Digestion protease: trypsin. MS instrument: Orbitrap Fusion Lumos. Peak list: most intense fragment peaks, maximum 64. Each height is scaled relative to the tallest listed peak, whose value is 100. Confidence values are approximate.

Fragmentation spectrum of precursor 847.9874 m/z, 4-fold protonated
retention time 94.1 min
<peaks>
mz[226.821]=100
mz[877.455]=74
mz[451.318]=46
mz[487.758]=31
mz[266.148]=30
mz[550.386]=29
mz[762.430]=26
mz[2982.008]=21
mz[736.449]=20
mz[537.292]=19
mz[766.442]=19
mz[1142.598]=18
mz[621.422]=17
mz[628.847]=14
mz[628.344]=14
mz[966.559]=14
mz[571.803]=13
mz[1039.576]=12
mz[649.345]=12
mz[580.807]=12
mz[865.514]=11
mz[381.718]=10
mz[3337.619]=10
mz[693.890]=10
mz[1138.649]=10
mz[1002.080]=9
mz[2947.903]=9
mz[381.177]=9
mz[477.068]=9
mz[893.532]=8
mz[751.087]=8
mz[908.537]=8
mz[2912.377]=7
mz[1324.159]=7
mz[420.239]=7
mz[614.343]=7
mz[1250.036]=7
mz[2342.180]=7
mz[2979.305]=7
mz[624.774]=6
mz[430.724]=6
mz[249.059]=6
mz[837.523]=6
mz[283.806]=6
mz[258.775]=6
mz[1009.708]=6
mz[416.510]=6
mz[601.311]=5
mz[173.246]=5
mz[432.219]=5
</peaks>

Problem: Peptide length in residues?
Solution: It contains 24 residues.

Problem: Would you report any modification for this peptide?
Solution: Yes: a TMTpro tag on the N-terminus, a TMTpro tag on K15 and a TMTpro tag on K24.

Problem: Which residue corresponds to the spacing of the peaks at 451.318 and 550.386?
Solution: The spacing of 99.068 matches valine (V), whose residue mass is 99.068.

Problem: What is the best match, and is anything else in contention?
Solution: (+304.21)-DATGIDPVSLIAFDK(+304.21)VVMTADAVK(+304.21) [0.99]

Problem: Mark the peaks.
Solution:
ion	m/z
y1	451.318
y2	550.386
y3	621.422
y4	736.449
y6	908.537
y7	1039.576
y8	1138.649
y12²⁺	966.559
y13²⁺	1002.080
b1	420.239
b4	649.345
b5	762.430
b6	877.455
b9-H2O	1142.598
int(AFDK(+304.21))	766.442

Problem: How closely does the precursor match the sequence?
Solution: Since the calculated m/z is 847.9859, the error works out to +1.8 ppm.

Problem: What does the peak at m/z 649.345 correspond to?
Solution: The signal at m/z 649.345 corresponds to b4, namely the first 4 residues (DATG), charge 1+.